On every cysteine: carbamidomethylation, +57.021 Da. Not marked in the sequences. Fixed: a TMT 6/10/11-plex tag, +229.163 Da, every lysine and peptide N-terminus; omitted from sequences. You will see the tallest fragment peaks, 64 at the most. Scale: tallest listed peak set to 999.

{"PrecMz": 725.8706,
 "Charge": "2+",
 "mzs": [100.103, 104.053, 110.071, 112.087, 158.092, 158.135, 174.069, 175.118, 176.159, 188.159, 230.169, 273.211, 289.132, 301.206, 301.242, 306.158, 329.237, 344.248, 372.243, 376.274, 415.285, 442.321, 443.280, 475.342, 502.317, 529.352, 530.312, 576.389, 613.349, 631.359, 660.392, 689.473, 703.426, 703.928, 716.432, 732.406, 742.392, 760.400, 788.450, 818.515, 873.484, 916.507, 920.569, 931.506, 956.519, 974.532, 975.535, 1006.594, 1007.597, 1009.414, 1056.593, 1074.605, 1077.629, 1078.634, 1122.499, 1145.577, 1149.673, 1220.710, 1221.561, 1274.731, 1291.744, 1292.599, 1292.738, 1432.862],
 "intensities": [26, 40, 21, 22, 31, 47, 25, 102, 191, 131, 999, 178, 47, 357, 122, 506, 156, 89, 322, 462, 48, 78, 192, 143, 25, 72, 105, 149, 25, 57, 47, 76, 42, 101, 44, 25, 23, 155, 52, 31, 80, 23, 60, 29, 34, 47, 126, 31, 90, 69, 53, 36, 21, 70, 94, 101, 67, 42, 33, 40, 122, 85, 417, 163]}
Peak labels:
  175.118 y1
  306.158 y2
  1009.414 y9
  1122.499 y10
  329.237 b1
  442.321 b2
  529.352 b3
  660.392 b4
  788.450 b5
  916.507 b6
  1145.577 b9
  158.092 y1-NH3
  289.132 y2-NH3
  301.242 a1
  104.053 imm. M
  112.087 imm. R-NH3
  230.169 intact tag
First choice: VISMQQGGDMR
Probability: 0.99
PTMs: only the fixed ones | Elemental formula: C56[13C]4H104N17[15N]O19S2 | Precursor error: -0.3 ppm | Bond coverage: 8 of 10 | Protein match: Mitochondrial creatine kinase (NEMVEDRAFT_v1g88035, A7RNR3) | Measured neutral mass: 1449.727 Da | Order taken from the database: G7-D9

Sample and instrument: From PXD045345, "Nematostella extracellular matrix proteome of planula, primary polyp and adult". The sample derives from Nematostella vectensis. Recorded for this sample: material: decellularized mesoglea (extracellular matrix). Enzyme: trypsin. Mass spectrometer: Q Exactive.